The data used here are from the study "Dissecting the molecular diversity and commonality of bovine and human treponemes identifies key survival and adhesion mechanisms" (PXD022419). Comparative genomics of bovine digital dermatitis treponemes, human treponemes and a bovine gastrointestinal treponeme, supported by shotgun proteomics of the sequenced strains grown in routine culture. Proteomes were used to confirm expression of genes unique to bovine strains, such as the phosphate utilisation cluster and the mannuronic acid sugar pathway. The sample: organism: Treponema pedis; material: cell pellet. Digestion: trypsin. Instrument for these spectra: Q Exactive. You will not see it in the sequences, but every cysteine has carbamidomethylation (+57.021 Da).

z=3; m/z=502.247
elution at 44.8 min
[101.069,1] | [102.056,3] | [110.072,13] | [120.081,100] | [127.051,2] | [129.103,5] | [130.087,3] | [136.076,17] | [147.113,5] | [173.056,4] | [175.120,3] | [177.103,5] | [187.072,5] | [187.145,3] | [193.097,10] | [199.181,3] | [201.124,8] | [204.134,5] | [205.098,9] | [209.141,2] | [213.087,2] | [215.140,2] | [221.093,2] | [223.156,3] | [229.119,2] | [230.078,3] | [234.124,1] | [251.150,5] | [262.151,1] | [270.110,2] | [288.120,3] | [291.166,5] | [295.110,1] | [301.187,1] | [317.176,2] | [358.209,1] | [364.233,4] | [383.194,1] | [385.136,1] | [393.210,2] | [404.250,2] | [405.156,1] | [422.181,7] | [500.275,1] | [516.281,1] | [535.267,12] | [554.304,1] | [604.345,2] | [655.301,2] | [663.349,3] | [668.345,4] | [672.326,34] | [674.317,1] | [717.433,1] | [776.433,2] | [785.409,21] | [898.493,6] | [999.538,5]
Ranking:
  FGDGETLLHICSR: 99%
Molecular formula: C64H101N19O21S | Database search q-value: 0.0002
Fragment assignments:
175.120 y1
262.151 y2
422.181 y3
535.267 y4
672.326 y5
785.409 y6
393.210 y6 2+
898.493 y7
999.538 y8
500.275 y8 2+
205.098 b2
405.156 y3-NH3
655.301 y5-NH3
177.103 a2
173.056 internal GD
187.072 internal GE
187.145 internal TL-CO
215.140 internal TL
223.156 internal LH-CO
230.078 internal GDG
251.150 internal LH
270.110 internal GET-H2O
288.120 internal GET
364.233 internal LLH
102.056 imm(E)
110.072 imm(H)
120.081 imm(F)
Further peaks fit a co-eluting peptide: DILFSAGPGK (2+, m/z 502.77): y1 147.113, y2 204.134, b2 229.119, y3 301.187, y4 358.209, y6 516.281, y7 663.349, y8 776.433